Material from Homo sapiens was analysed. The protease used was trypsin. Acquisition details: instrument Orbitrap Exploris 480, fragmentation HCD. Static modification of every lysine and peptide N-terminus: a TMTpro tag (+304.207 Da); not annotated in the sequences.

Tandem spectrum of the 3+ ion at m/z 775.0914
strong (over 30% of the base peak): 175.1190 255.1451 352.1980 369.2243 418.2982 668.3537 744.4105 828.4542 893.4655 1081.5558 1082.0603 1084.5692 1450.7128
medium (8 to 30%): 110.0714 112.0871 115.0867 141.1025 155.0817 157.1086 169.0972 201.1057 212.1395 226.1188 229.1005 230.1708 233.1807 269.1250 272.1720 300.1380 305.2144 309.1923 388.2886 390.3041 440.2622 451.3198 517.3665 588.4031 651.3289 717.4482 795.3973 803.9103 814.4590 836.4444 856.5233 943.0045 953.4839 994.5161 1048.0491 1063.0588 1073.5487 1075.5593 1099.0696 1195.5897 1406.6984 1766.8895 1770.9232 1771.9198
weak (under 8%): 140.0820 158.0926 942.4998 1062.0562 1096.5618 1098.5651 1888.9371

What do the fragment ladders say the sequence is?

Precursor at m/z 775.0914 and 3+, hence neutral mass 2322.252 Da.

With water plus a proton (19.018) as the starting point, the y ladder from the C-terminus reads:
y1 175.1190: +156.1012 = R
y2 272.1720: +97.0530 = P
y3 369.2243: +97.0523 = P
y4 440.2622: +71.0379 = A
y6 668.3537: +228.0915 = a gap that fits D + L/I, or E + V, or M + P, or N + N (order open)
y8 836.4444: +168.0907 = a gap that fits A + P (order open)
y9 893.4655: +57.0211 = G
y10 994.5161: +101.0506 = T
y11 1081.5558: +87.0397 = S
y12 1195.5897: +114.0339 = N
y ion 1450.7128: +255.1231 = a stretch that the mass alone does not identify
Last y -> MH+ (whole peptide): 872.55 = a stretch that the mass alone does not identify

b ladder (N-terminus first), start = proton (1.007):
b1 418.2982: +417.2909 = L/I with the terminal +304.21
b2 517.3665: +99.0683 = V
b3 588.4031: +71.0366 = A
b4 717.4482: +129.0451 = E

b 717.4482 plus y 1450.7128 differs from the neutral mass plus two protons by 156.11 = R

These singly charged ions give only part of the sequence: LVAER<255.1231>NSTG<168.0907><228.0915>APPR. Mass does not tell L from I, so L stands for either.

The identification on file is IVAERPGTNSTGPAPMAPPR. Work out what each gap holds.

PGT weighs 255.122, for the gap of 255.1231.
PA weighs 168.090, for the gap of 168.0907.
PM weighs 228.093, for the gap of 228.0915.
Calculated mass 2322.244 Da; observed 2322.252 Da.

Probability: 99%
Fragment ions: y3-17 = 352.1980 | y3 = 369.2243 | y15 = 1450.7128 | y1 = 175.1190 | b14^2 = 828.4542 | y6 = 668.3537 | y2-17 = 255.1451 | b1 = 418.2982 | y9 = 893.4655 | y11 = 1081.5558 | b12^2 = 744.4105 | imm. R-17 = 112.0871 | whole tag = 305.2144 | y16^2 = 803.9103 | y8 = 836.4444 | b2 = 517.3665 | int(PM) = 229.1005 | y4 = 440.2622 | b5-17 = 856.5233 | y12 = 1195.5897 | b16^2+i = 943.0045 | y10 = 994.5161 | int(PM-28) = 201.1057 | a1 = 390.3041 | int(PA) = 169.0972 | y2 = 272.1720 | b4 = 717.4482 | int(PG) = 155.0817 | y19^2 = 953.4839 | int(APM) = 300.1380 | b3 = 588.4031 | y16-17^2 = 795.3973 | y1-18 = 157.1086 | int(PA-28) = 141.1025 | int(GPA) = 226.1188 | y6-17 = 651.3289 | b16^2 = 942.4998 | y19-17 = 1888.9371 | y1-17 = 158.0926